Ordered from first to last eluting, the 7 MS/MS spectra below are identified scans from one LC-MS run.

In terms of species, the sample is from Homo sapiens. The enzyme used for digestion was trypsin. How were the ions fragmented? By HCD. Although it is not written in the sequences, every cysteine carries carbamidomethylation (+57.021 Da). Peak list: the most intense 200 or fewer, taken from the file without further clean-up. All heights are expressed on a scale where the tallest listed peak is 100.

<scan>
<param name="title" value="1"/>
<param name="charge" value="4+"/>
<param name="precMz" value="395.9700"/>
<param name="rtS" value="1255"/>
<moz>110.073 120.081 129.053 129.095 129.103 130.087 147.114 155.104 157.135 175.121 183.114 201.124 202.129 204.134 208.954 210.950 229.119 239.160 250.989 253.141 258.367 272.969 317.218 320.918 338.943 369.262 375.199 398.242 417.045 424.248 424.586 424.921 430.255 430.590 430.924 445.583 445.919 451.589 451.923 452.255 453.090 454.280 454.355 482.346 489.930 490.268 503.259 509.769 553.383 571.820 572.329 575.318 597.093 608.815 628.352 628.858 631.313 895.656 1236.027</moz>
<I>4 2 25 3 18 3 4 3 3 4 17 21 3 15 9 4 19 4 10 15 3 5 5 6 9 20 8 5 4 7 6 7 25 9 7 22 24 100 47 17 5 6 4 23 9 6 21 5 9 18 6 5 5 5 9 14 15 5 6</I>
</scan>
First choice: LDPLREM[+15.9949]QKHLGK [99%]
Mass error: +0.3 ppm; Protein match: Leukocyte receptor cluster member 1 (LENG1, Q96BZ8); Location: 154-166
Peak assignments: [(147.114, "y1+"), (204.134, "y2+"), (317.218, "y3+"), (454.280, "y4+"), (571.820, "y9++"), (628.352, "y10++"), (451.589, "y11+++"), (338.943, "y11++++"), (489.930, "y12+++"), (229.119, "b2+"), (129.103, "y1-H2O+"), (130.087, "y1-NH3+"), (201.124, "a2+"), (110.073, "immonium H"), (202.129, "a2+ isotope"), (451.923, "y11+++ isotope"), (452.255, "y11+++ 2nd isotope"), (490.268, "y12+++ isotope")]

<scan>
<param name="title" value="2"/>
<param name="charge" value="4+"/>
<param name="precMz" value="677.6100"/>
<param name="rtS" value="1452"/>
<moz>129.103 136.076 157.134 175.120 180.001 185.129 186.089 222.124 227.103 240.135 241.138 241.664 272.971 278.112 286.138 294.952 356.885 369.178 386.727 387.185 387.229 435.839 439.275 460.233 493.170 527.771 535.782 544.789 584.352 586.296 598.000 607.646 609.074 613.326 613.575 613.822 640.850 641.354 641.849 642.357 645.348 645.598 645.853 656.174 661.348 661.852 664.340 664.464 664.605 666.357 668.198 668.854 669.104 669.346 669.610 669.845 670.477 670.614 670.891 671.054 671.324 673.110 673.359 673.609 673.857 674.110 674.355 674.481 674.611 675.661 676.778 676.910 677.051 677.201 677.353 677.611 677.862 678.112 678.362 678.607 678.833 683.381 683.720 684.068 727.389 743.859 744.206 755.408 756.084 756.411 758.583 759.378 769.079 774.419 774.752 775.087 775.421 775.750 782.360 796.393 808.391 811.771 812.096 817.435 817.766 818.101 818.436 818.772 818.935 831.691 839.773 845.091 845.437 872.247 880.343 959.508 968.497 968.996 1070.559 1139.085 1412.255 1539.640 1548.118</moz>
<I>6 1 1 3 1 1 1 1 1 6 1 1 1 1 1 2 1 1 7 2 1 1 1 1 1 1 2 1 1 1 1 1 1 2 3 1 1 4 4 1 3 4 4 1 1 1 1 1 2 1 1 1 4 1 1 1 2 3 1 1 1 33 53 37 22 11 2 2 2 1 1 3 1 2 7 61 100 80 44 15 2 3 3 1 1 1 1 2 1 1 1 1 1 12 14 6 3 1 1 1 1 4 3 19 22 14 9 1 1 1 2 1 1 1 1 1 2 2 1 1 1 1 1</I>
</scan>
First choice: EKEGSEKQRPKEPPSLDQLRAER [90%]
Mass error: +2.2 ppm; Protein match: Leukocyte receptor cluster member 1 (LENG1, Q96BZ8); Location: 181-203
Peak assignments: [(175.120, "y1+"), (386.727, "y6++"), (641.354, "y11++"), (598.000, "y15+++"), (683.381, "y17+++"), (755.408, "y19+++"), (774.419, "y20+++"), (817.435, "y21+++"), (613.326, "y21++++"), (645.348, "y22++++"), (387.185, "b3+"), (607.646, "b16+++"), (968.497, "b17++"), (845.091, "b22+++"), (1070.559, "y9-NH3+"), (535.782, "y9-NH3++"), (240.135, "b2-H2O+"), (369.178, "b3-H2O+"), (527.771, "b9-H2O++"), (845.437, "b15-H2O++"), (959.508, "b17-H2O++"), (673.110, "precursor-H2O++++"), (673.359, "precursor-NH3++++"), (677.611, "precursor++++"), (227.103, "EP internal"), (241.138, "b2-H2O+ isotope"), (387.229, "y6++ isotope"), (613.575, "y21++++ isotope"), (613.822, "y21++++ 2nd isotope"), (645.598, "y22++++ isotope"), (645.853, "y22++++ 2nd isotope"), (673.609, "precursor-NH3++++ isotope"), (673.857, "precursor-NH3++++ 2nd isotope"), (674.110, "precursor-NH3++++ 3rd isotope"), (677.862, "precursor++++ isotope"), (678.112, "precursor++++ 2nd isotope"), (678.362, "precursor++++ 3rd isotope"), (683.720, "y17+++ isotope"), (774.752, "y20+++ isotope"), (775.087, "y20+++ 2nd isotope"), (775.421, "y20+++ 3rd isotope"), (817.766, "y21+++ isotope"), (818.101, "y21+++ 2nd isotope"), (818.436, "y21+++ 3rd isotope"), (968.996, "b17++ isotope")]

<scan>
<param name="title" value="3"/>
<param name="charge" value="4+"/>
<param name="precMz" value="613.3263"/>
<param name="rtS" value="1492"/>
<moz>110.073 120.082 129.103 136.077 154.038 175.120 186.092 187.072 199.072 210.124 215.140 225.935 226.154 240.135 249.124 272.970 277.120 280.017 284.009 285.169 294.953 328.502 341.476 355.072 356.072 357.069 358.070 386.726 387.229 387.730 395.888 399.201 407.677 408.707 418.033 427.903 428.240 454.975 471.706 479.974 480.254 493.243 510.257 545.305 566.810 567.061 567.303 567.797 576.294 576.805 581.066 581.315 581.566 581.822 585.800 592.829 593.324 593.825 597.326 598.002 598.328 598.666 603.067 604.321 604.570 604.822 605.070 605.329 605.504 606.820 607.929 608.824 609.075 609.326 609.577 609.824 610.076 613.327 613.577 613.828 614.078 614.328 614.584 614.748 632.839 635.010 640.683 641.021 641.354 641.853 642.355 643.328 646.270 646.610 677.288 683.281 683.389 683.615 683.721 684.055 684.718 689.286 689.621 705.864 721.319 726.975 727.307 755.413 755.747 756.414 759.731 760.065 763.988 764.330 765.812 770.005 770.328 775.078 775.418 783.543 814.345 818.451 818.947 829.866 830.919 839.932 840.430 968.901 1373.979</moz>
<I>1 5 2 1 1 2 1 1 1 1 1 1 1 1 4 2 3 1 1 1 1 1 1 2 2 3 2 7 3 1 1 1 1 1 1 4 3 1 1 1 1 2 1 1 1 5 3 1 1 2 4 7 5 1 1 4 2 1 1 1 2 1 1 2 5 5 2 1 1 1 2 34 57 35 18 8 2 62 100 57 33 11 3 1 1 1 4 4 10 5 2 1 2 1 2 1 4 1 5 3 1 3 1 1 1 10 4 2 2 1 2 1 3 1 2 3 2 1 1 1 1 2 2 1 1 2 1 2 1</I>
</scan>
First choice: EGSEKQRPKEPPSLDQLRAER [99%]
Mass error: +3.6 ppm; Protein match: Leukocyte receptor cluster member 1 (LENG1, Q96BZ8); Location: 183-203
Peak assignments: [(175.120, "y1+"), (386.726, "y6++"), (592.829, "y10++"), (641.354, "y11++"), (427.903, "y11+++"), (705.864, "y12++"), (818.451, "y14++"), (598.002, "y15+++"), (640.683, "y16+++"), (683.389, "y17+++"), (755.413, "y19+++"), (566.810, "y19++++"), (581.066, "y20++++"), (187.072, "b2+"), (839.932, "b15++"), (632.839, "y11-NH3++"), (399.201, "b7-H2O++"), (576.294, "b10-H2O++"), (830.919, "b15-H2O++"), (608.824, "precursor-H2O++++"), (609.075, "precursor-NH3++++"), (613.327, "precursor++++"), (226.154, "PK internal"), (285.169, "QR internal"), (510.257, "PPSLD internal"), (387.229, "y6++ isotope"), (387.730, "y6++ 2nd isotope"), (428.240, "y11+++ isotope"), (581.315, "y20++++ isotope"), (581.566, "y20++++ 2nd isotope"), (581.822, "y20++++ 3rd isotope"), (609.326, "precursor-NH3++++ isotope"), (609.577, "precursor-NH3++++ 2nd isotope"), (609.824, "precursor-NH3++++ 3rd isotope"), (613.577, "precursor++++ isotope"), (613.828, "precursor++++ 2nd isotope"), (614.078, "precursor++++ 3rd isotope"), (641.021, "y16+++ isotope"), (641.853, "y11++ isotope"), (642.355, "y11++ 2nd isotope"), (683.721, "y17+++ isotope"), (684.055, "y17+++ 2nd isotope"), (755.747, "y19+++ isotope"), (818.947, "y14++ isotope"), (840.430, "b15++ isotope")]

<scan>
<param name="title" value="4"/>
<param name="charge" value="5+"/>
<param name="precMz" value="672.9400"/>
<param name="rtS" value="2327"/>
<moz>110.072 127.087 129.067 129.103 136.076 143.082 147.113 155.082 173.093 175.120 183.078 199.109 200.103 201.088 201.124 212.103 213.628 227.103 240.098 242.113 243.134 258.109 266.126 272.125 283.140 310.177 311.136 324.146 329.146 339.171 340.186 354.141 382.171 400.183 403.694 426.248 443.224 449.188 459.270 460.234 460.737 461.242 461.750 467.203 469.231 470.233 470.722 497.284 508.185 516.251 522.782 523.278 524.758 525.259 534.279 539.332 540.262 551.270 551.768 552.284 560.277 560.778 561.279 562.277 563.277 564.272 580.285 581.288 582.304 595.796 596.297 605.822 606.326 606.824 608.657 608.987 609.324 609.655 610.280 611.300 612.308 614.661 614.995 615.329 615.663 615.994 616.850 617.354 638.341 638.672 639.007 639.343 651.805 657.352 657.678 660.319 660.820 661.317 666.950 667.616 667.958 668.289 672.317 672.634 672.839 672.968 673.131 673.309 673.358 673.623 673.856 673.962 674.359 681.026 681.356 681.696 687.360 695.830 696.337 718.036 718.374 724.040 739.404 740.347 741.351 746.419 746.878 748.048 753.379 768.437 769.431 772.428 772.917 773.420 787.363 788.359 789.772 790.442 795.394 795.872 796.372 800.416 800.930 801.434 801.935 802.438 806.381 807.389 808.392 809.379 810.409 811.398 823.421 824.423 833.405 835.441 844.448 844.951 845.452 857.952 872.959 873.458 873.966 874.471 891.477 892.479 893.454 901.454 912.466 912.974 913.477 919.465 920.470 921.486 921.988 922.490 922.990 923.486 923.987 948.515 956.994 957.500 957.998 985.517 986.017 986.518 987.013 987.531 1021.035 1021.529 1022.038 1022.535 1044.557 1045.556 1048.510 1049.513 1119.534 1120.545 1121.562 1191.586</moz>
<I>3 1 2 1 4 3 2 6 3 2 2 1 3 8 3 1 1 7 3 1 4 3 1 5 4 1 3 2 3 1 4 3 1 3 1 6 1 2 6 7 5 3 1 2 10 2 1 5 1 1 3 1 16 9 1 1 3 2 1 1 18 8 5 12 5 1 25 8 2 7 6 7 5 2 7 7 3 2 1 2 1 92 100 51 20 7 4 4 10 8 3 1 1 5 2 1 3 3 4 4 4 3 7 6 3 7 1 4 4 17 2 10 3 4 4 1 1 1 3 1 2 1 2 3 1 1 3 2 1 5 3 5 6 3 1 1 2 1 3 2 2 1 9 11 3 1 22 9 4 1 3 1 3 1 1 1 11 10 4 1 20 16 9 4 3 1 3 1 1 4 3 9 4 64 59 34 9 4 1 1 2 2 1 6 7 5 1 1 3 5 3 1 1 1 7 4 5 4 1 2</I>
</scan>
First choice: HQNSLPELEAAEAGAPGSGPVDLFRELLEEGK [90%]
Mass error: +0.1 ppm; Protein match: Leukocyte receptor cluster member 1 (LENG1, Q96BZ8); Location: 56-87
Peak assignments: [(147.113, "y1+"), (772.917, "y13++"), (801.434, "y14++"), (657.678, "y19+++"), (1021.529, "y20++"), (748.048, "y22+++"), (266.126, "b2+"), (467.203, "b4+"), (580.285, "b5+"), (339.171, "b6++"), (806.381, "b7+"), (403.694, "b7++"), (919.465, "b8+"), (460.234, "b8++"), (1048.510, "b9+"), (524.758, "b9++"), (1119.534, "b10+"), (560.277, "b10++"), (595.796, "b11++"), (660.319, "b12++"), (695.830, "b13++"), (129.103, "y1-H2O+"), (800.416, "y7-NH3+"), (552.284, "y9-NH3++"), (912.974, "y17-H2O++"), (449.188, "b4-H2O+"), (562.277, "b5-H2O+"), (901.454, "b8-H2O+"), (516.251, "b9-NH3++"), (551.270, "b10-H2O++"), (651.805, "b12-NH3++"), (200.103, "AGA internal"), (240.098, "EAG-H2O internal"), (242.113, "PGS internal"), (258.109, "EAG internal"), (272.125, "EAA internal"), (283.140, "GAPG internal"), (329.146, "AEAG internal"), (340.186, "LPE internal"), (443.224, "QNSL internal"), (469.231, "PELE internal"), (110.072, "immonium H"), (460.737, "b8++ isotope"), (461.242, "b8++ 2nd isotope"), (470.233, "PELE internal isotope"), (525.259, "b9++ isotope"), (551.768, "b10-H2O++ isotope"), (560.778, "b10++ isotope"), (561.279, "b10++ 2nd isotope"), (563.277, "b5-H2O+ isotope"), (581.288, "b5+ isotope"), (596.297, "b11++ isotope"), (773.420, "y13++ isotope"), (801.935, "y14++ isotope"), (802.438, "y14++ 2nd isotope"), (807.389, "b7+ isotope"), (808.392, "b7+ 2nd isotope"), (913.477, "y17-H2O++ isotope"), (920.470, "b8+ isotope"), (1022.038, "y20++ isotope"), (1022.535, "y20++ 2nd isotope"), (1049.513, "b9+ isotope"), (1120.545, "b10+ isotope")]

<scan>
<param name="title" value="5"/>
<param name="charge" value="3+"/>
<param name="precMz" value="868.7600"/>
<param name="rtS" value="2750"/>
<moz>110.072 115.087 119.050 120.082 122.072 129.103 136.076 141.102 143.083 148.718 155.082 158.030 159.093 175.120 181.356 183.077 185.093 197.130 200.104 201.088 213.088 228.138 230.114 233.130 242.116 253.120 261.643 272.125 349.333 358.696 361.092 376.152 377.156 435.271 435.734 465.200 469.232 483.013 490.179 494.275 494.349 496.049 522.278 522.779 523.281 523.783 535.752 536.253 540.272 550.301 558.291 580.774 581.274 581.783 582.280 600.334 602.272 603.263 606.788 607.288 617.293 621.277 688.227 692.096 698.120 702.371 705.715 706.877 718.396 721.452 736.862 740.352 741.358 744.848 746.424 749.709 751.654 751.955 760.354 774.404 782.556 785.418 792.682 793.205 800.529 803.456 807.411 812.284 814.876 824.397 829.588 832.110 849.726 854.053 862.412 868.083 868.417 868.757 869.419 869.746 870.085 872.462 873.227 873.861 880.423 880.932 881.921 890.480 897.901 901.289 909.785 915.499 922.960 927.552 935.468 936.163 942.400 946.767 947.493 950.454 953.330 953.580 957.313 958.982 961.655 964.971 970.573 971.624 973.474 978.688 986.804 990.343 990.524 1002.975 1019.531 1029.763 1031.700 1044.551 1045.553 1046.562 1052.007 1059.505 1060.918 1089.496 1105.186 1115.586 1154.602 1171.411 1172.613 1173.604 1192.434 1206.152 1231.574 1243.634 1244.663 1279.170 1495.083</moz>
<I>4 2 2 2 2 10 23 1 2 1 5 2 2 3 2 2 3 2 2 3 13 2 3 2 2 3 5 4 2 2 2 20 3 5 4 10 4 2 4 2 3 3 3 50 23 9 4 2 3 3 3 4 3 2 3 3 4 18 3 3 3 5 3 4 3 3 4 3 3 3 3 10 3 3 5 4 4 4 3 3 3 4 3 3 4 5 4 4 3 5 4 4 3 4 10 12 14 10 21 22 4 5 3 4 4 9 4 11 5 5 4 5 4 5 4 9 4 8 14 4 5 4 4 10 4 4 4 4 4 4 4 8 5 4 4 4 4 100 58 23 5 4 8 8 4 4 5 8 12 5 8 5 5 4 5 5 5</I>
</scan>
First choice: [+42.0106]-HQNSLPELEAAEAGAPGSGPVDLFR [90%]
Mass error: -1.3 ppm; Protein match: Leukocyte receptor cluster member 1 (LENG1, Q96BZ8); Location: 56-80
Peak assignments: [(175.120, "y1+"), (435.271, "y3+"), (550.301, "y4+"), (746.424, "y6+"), (803.456, "y7+"), (890.480, "y8+"), (947.493, "y9+"), (1044.551, "y10+"), (522.779, "y10++"), (1115.586, "y11+"), (558.291, "y11++"), (1172.613, "y12+"), (1243.634, "y13+"), (785.418, "y7-H2O+"), (872.462, "y8-H2O+"), (1154.602, "y12-H2O+"), (868.757, "precursor+++"), (200.104, "AGA internal"), (242.116, "PGS internal"), (272.125, "EAA internal"), (469.232, "PELE internal"), (540.272, "PELEA internal"), (110.072, "immonium H"), (120.082, "immonium F"), (523.281, "y10++ isotope"), (523.783, "y10++ 2nd isotope"), (1045.553, "y10+ isotope"), (1046.562, "y10+ 2nd isotope")]

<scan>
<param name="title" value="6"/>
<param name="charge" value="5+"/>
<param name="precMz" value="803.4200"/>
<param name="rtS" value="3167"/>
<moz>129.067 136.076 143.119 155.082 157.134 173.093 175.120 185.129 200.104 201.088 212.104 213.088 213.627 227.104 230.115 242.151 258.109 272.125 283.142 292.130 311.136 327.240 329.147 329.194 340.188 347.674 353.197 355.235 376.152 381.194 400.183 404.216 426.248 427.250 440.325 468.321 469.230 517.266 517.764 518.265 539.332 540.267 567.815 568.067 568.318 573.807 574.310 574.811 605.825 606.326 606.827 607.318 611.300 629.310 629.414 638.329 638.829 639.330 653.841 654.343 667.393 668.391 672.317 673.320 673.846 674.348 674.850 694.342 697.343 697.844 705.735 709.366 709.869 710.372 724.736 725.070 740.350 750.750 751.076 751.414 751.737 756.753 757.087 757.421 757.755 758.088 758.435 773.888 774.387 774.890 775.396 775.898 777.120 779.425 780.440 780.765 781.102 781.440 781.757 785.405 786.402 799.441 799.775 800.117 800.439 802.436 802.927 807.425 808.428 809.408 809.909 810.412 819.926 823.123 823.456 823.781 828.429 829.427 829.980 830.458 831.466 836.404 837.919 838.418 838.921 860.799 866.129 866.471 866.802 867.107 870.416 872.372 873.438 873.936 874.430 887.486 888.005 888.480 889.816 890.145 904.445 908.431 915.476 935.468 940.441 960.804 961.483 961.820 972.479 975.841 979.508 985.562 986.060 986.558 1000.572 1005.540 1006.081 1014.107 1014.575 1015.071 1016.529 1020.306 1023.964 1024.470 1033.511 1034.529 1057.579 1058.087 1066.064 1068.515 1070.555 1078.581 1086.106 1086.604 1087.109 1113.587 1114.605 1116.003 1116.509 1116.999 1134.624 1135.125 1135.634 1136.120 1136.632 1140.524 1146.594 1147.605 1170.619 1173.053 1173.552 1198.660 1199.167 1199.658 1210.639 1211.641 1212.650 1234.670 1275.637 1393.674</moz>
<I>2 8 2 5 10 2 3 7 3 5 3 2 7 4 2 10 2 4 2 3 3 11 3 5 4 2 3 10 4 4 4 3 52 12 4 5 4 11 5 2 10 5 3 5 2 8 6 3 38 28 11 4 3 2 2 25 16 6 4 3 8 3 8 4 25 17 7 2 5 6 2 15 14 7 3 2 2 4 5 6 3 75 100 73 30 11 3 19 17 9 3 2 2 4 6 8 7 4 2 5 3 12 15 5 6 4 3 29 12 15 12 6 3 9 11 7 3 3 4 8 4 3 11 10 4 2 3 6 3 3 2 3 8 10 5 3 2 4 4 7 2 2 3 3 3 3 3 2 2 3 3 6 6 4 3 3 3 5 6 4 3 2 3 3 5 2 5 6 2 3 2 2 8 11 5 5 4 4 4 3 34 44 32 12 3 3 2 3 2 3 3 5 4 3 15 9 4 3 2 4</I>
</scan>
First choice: ARHQNSLPELEAAEAGAPGSGPVDLFRELLEEGKGVIR [90%]
Mass error: -3.2 ppm; Protein match: Leukocyte receptor cluster member 1 (LENG1, Q96BZ8); Location: 54-91
Peak assignments: [(175.120, "y1+"), (629.414, "y6+"), (1000.572, "y9+"), (829.980, "y14++"), (985.562, "y17++"), (1057.579, "y19++"), (1086.106, "y20++"), (1134.624, "y21++"), (756.753, "y21+++"), (780.440, "y22+++"), (1198.660, "y23++"), (799.441, "y23+++"), (823.123, "y24+++"), (866.129, "y25+++"), (889.816, "y26+++"), (694.342, "b6+"), (347.674, "b6++"), (807.425, "b7+"), (404.216, "b7++"), (1033.511, "b9+"), (517.266, "b9++"), (1146.594, "b10+"), (573.807, "b10++"), (1275.637, "b11+"), (638.329, "b11++"), (673.846, "b12++"), (709.366, "b13++"), (773.888, "b14++"), (809.408, "b15++"), (837.919, "b16++"), (873.438, "b17++"), (129.067, "AG internal"), (155.082, "PG internal"), (173.093, "EA-CO internal"), (200.104, "AGA internal"), (201.088, "EA internal"), (227.104, "PE internal"), (258.109, "EAG internal"), (272.125, "EAA internal"), (283.142, "GAPG internal"), (329.147, "AEAG internal"), (340.188, "LPE internal"), (469.230, "PELE internal"), (540.267, "PELEA internal"), (517.764, "b9++ isotope"), (518.265, "b9++ 2nd isotope"), (574.310, "b10++ isotope"), (574.811, "b10++ 2nd isotope"), (638.829, "b11++ isotope"), (639.330, "b11++ 2nd isotope"), (674.348, "b12++ isotope"), (674.850, "b12++ 2nd isotope"), (709.869, "b13++ isotope"), (710.372, "b13++ 2nd isotope"), (757.087, "y21+++ isotope"), (757.421, "y21+++ 2nd isotope"), (757.755, "y21+++ 3rd isotope"), (774.387, "b14++ isotope"), (774.890, "b14++ 2nd isotope"), (775.396, "b14++ 3rd isotope"), (799.775, "y23+++ isotope"), (808.428, "b7+ isotope"), (809.909, "b15++ isotope"), (810.412, "b15++ 2nd isotope"), (823.456, "y24+++ isotope"), (838.418, "b16++ isotope"), (838.921, "b16++ 2nd isotope"), (873.936, "b17++ isotope"), (890.145, "y26+++ isotope"), (986.060, "y17++ isotope"), (986.558, "y17++ 2nd isotope"), (1058.087, "y19++ isotope"), (1086.604, "y20++ isotope"), (1087.109, "y20++ 2nd isotope"), (1135.125, "y21++ isotope"), (1135.634, "y21++ 2nd isotope"), (1147.605, "b10+ isotope"), (1199.167, "y23++ isotope"), (1199.658, "y23++ 2nd isotope")]

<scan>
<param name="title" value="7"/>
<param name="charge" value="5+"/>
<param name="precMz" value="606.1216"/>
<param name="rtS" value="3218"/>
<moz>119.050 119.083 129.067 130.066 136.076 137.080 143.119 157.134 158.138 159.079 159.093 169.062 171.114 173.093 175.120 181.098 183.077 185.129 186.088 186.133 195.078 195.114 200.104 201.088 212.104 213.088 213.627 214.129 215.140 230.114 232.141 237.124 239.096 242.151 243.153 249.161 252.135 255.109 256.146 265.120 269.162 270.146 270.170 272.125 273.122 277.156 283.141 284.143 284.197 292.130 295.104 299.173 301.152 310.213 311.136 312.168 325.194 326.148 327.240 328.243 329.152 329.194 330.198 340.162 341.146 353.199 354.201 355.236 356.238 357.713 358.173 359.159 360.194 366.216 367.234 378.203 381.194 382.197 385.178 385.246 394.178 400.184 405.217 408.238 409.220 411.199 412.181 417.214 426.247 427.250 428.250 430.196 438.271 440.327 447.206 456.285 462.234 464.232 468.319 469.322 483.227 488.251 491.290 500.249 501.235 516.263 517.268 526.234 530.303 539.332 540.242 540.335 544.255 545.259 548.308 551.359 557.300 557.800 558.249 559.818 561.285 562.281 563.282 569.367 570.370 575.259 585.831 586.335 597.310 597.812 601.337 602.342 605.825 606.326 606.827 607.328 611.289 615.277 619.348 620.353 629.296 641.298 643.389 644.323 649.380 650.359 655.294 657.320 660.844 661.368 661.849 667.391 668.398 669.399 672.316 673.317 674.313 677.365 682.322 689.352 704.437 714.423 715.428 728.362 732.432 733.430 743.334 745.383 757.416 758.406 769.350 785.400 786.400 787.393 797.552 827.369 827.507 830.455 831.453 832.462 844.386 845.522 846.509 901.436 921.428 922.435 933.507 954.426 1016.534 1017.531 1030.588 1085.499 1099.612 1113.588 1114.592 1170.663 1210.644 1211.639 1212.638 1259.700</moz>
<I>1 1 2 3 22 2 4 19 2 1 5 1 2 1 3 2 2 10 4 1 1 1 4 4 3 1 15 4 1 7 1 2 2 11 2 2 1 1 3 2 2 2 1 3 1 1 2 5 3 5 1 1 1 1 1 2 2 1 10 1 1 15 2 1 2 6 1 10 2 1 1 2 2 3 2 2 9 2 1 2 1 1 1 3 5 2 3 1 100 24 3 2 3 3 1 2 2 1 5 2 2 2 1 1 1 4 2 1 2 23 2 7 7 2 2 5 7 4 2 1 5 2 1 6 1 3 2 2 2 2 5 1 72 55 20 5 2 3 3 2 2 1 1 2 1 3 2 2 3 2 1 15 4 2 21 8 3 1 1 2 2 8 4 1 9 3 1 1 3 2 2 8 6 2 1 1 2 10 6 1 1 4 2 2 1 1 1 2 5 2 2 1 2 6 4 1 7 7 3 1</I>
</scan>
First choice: ALGILTYLGQSAAEAQTQPPWYQLPPGR [99%]
Mass error: +1.8 ppm; Protein match: Leukocyte receptor cluster member 1 (LENG1, Q96BZ8); Location: 110-137
Peak assignments: [(175.120, "y1+"), (232.141, "y2+"), (329.194, "y3+"), (426.247, "y4+"), (213.627, "y4++"), (539.332, "y5+"), (270.170, "y5++"), (667.391, "y6+"), (830.455, "y7+"), (1016.534, "y8+"), (1113.588, "y9+"), (557.300, "y9++"), (1210.644, "y10+"), (185.129, "b2+"), (242.151, "b3+"), (355.236, "b4+"), (468.319, "b5+"), (569.367, "b6+"), (732.432, "b7+"), (845.522, "b8+"), (1030.588, "b10+"), (1259.700, "b13+"), (214.129, "y2-H2O+"), (312.168, "y3-NH3+"), (408.238, "y4-H2O+"), (409.220, "y4-NH3+"), (650.359, "y6-NH3+"), (597.310, "y10-NH3++"), (551.359, "b6-H2O+"), (714.423, "b7-H2O+"), (827.507, "b8-H2O+"), (1099.612, "b11-H2O+"), (1170.663, "b12-H2O+"), (157.134, "a2+"), (327.240, "a4+"), (440.327, "a5+"), (704.437, "a7+"), (143.119, "LG-CO internal"), (159.079, "SA internal"), (171.114, "LG internal"), (173.093, "AE-CO internal"), (183.077, "AE-H2O internal"), (186.088, "GQ internal"), (195.114, "PP internal"), (200.104, "AQ internal"), (201.088, "AE internal"), (212.104, "QT-H2O internal"), (215.140, "LT internal"), (230.114, "QT internal"), (237.124, "TY-CO internal"), (249.161, "YL-CO internal"), (252.135, "PPG internal"), (255.109, "GQS-H2O internal"), (256.146, "PW-CO internal"), (265.120, "TY internal"), (272.125, "AAE internal"), (273.122, "GQS internal"), (277.156, "YL internal"), (283.141, "AQT-H2O internal"), (284.143, "PW internal"), (284.197, "LGI internal"), (292.130, "YQ internal"), (299.173, "LGQ internal"), (301.152, "AQT internal"), (340.162, "QTQ-H2O internal"), (358.173, "QTQ internal"), (359.159, "SAAE internal"), (360.194, "LTY-H2O internal"), (378.203, "LTY internal"), (381.194, "PPW internal"), (385.246, "GILT internal"), (400.184, "AEAQ internal"), (405.217, "YQL internal"), (430.196, "EAQT internal"), (447.206, "PWY internal"), (462.234, "YLGQ internal"), (491.290, "ILTY internal"), (544.255, "PPWY internal"), (672.316, "PPWYQ internal"), (785.400, "PPWYQL internal"), (136.076, "immonium Y"), (159.093, "immonium W"), (137.080, "immonium Y isotope"), (158.138, "a2+ isotope"), (186.133, "b2+ isotope"), (243.153, "b3+ isotope"), (328.243, "a4+ isotope"), (330.198, "y3+ isotope"), (356.238, "b4+ isotope"), (382.197, "PPW internal isotope"), (427.250, "y4+ isotope"), (428.250, "y4+ 2nd isotope"), (469.322, "b5+ isotope"), (540.335, "y5+ isotope"), (545.259, "PPWY internal isotope"), (557.800, "y9++ isotope"), (570.370, "b6+ isotope"), (597.812, "y10-NH3++ isotope"), (668.398, "y6+ isotope"), (669.399, "y6+ 2nd isotope"), (673.317, "PPWYQ internal isotope"), (715.428, "b7-H2O+ isotope"), (733.430, "b7+ isotope"), (786.400, "PPWYQL internal isotope"), (831.453, "y7+ isotope"), (832.462, "y7+ 2nd isotope"), (1017.531, "y8+ isotope"), (1114.592, "y9+ isotope"), (1211.639, "y10+ isotope"), (1212.638, "y10+ 2nd isotope")]